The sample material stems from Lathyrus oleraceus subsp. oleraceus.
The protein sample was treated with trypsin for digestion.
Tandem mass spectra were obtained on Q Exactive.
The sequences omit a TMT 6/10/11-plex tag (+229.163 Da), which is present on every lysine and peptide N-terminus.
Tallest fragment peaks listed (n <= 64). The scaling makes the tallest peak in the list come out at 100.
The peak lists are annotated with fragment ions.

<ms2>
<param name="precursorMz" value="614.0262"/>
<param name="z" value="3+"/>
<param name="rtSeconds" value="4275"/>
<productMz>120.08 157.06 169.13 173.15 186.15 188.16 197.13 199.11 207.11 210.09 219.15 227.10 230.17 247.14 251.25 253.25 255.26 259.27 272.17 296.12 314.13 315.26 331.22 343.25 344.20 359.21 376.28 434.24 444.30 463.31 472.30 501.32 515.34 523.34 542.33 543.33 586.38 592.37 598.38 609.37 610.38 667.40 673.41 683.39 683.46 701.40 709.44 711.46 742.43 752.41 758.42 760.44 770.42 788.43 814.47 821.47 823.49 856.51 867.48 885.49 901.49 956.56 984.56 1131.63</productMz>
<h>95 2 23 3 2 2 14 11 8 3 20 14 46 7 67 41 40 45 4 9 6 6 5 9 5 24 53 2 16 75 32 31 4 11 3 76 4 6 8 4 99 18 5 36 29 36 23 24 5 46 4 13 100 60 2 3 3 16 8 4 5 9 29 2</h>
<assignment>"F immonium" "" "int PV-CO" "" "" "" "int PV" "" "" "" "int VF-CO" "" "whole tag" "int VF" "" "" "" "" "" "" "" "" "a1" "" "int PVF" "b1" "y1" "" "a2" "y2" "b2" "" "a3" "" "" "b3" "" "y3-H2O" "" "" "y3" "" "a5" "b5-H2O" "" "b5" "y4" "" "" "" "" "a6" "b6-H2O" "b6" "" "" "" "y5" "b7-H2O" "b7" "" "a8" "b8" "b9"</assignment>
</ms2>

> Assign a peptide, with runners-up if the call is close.
  ELAASSPVFVFSK [almost certain]
Another precursor seems to contribute: LTGPIPESFGSFK, charge 3, m/z 613.36; its peaks: b3 501.32, y2 523.34, b4 598.38, y4 667.40, b5 711.46, y5 814.47, y6 901.49